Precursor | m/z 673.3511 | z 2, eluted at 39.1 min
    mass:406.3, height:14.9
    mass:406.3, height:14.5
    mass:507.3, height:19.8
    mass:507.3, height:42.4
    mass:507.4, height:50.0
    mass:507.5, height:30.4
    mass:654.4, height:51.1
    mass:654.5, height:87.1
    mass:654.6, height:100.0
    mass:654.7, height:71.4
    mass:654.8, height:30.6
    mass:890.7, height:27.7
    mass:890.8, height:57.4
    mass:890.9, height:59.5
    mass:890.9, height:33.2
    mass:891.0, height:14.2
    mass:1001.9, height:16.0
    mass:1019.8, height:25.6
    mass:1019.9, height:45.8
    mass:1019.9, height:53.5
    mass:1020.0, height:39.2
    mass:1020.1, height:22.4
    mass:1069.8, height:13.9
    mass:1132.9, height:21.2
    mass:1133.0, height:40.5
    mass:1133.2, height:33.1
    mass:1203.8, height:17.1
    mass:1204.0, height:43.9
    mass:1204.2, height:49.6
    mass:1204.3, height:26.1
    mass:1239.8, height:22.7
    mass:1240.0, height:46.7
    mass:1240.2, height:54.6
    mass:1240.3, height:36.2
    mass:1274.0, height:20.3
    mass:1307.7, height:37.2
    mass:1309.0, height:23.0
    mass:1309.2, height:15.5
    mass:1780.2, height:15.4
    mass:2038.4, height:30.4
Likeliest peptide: AAAIESEEELRK
Match confidence: good
Formula: C56H96N16O22; Calculated monoisotopic mass: 1344.6885 Da; Precursor mass error: -0.6 ppm; Intensity explained: 22%; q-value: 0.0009; Residues the ladder does not order: S6-K12
Annotation:
y7+	890.9
y8+	1019.9
y9+	1133.0
y10+	1204.0
y8-H2O+	1001.9
b7-H2O+	654.6

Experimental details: Organisms in this study: Mycoplasmoides genitalium G37 and Mycoplasma mycoides subsp. capri str. GM12. Sample details: strain: JCVI-Syn3A; material: membrane-enriched cell fraction; genotype: synthetic minimal genome; medium: SP4 medium with 3 mg/mL maltose; time: stationary phase; extract: trypsin/Lys-C digest, C18 cleanup. Protein cleavage by trypsin. The spectra were recorded on LTQ Orbitrap Velos Pro. Fragment tolerance: 0.5 m/z.